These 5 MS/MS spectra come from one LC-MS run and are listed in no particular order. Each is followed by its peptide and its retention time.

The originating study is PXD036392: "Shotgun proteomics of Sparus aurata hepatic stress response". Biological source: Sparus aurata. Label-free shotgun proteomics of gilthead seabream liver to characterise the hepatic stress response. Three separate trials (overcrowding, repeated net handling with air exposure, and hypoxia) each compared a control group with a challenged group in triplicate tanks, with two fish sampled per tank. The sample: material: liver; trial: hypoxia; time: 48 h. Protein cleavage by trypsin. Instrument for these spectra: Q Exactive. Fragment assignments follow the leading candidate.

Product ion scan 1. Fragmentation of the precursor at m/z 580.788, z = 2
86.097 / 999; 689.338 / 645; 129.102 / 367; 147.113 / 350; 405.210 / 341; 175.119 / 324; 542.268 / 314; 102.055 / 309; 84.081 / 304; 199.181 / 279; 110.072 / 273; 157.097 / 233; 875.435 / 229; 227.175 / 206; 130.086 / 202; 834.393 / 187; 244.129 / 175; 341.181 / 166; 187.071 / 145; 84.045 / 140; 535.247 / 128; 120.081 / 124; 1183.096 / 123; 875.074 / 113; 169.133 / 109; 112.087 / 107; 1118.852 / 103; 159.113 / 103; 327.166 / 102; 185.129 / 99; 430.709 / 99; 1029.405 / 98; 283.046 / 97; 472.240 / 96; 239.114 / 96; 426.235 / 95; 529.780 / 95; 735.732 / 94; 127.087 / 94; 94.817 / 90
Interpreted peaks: 175.119 (y1 +R), 405.210 (y3 +TE), 542.268 (y4 +H), 689.338 (y5 +F), 875.435 (y7 +SV), 157.097 (b2 +VG), 472.240 (b5 +ESV), 129.102 (a2), 84.045 (E-18 immonium), 102.055 (E immonium), 110.072 (H immonium), 112.087 (R-17 immonium), 120.081 (F immonium)
Shortlist:
1. VGESVFHTER (prob. 0.99)
Retention time: 28.2 min

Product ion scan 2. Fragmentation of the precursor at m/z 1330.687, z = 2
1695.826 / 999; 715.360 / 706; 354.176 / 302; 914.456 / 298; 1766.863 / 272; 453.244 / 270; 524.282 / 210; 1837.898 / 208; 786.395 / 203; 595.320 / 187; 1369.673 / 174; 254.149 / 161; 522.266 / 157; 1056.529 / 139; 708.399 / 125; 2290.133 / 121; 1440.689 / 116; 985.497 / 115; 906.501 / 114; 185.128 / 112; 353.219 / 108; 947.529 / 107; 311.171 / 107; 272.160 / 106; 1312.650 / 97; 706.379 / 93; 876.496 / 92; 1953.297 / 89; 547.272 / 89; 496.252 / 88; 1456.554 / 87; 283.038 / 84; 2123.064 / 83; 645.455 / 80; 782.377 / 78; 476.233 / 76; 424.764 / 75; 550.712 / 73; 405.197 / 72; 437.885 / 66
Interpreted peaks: 405.197 (y3 +EEK), 476.233 (y4 +A), 547.272 (y5 +A), 715.360 (y7 +PA), 786.395 (y8 +A), 914.456 (y10 +GA), 985.497 (y11 +A), 1056.529 (y12 +A), 1312.650 (y16), 1369.673 (y17 +G), 1440.689 (y18 +A), 1695.826 (y21 +PSA), 1766.863 (y22 +A), 1837.898 (y23 +A), 2290.133 (y29), 185.128 (b2 +LA), 272.160 (b3 +S), 254.149 (b3-18), 353.219 (b4-18), 706.379 (b9-18), 876.496 (b11-18), 947.529 (b12-18), 311.171 (int AAPA), 354.176 (int PAGGA), 453.244 (int PAGGAV)
Shortlist:
1. LASVPAGGAVAAPSAAGGGAAAAGAAPAAAEEK (prob. 0.99)
Retention time: 67.7 min

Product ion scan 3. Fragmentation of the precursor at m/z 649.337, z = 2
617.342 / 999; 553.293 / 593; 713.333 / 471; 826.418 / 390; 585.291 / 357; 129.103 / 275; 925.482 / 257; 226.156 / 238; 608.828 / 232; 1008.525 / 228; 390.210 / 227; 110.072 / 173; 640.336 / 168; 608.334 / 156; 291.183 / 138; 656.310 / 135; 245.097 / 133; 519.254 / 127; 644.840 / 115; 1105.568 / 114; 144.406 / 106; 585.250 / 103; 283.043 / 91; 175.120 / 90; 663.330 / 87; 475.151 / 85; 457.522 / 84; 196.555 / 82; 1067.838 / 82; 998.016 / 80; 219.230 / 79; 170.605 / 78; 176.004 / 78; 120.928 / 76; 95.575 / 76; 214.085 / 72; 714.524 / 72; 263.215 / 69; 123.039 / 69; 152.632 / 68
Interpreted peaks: 175.120 (y1 +R), 390.210 (y4 +ASG), 519.254 (y5 +E), 656.310 (y6 +H), 713.333 (y7 +G), 826.418 (y8 +L), 925.482 (y9 +V), 585.291 (y11^2 +PM(ox)), 226.156 (b2 +KP), 1008.525 (y10-64), 553.293 (y11-64^2), 617.342 (p-64^2), 640.336 (p-18^2), 110.072 (H immonium)
Shortlist:
1. KPM(ox)VLGHEASGR (prob. 0.99)
Retention time: 19.2 min

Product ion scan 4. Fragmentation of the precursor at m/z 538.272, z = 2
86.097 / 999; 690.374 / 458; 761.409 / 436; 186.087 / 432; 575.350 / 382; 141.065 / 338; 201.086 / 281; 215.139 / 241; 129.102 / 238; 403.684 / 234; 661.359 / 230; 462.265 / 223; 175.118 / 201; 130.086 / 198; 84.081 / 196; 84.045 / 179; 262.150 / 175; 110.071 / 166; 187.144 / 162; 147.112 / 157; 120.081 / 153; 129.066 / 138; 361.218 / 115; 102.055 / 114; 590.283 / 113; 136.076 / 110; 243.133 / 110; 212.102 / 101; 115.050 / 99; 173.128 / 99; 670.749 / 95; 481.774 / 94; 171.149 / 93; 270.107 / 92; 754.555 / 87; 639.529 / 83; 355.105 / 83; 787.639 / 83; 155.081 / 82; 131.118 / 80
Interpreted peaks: 175.118 (y1 +R), 262.150 (y2 +S), 361.218 (y3 +V), 462.265 (y4 +T), 575.350 (y5 +L), 690.374 (y6 +D), 761.409 (y7 +A), 115.050 (b2 +GG), 186.087 (b3 +A), 129.066 (int GA), 187.144 (int LT-28), 201.086 (int AE), 215.139 (int LT), 84.045 (E-18 immonium), 86.097 (L/I immonium), 102.055 (E immonium)
Shortlist:
1. GGAEADLTVSR (prob. 0.99)
Retention time: 31.1 min

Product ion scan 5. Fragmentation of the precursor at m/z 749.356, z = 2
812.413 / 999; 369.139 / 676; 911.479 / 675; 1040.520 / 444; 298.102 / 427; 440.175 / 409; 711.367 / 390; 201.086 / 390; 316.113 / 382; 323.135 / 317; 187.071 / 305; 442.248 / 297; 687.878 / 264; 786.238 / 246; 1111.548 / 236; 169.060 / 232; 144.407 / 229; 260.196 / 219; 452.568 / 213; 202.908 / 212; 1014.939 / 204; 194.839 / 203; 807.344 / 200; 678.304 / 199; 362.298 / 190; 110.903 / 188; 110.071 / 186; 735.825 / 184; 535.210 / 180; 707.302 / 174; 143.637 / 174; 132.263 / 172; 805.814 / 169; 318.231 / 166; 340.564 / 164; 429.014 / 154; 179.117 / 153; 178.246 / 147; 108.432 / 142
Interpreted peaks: 260.196 (y2 +LK), 711.367 (y7), 812.413 (y8 +T), 911.479 (y9 +V), 1040.520 (y10 +E), 1111.548 (y11 +A), 187.071 (b2 +EG), 316.113 (b3 +E), 169.060 (b2-18), 298.102 (b3-18), 369.139 (b4-18), 440.175 (b5-18), 201.086 (int EA)
Shortlist:
1. EGEAAEVTGSSGYLK (prob. 0.99)
Retention time: 50.6 min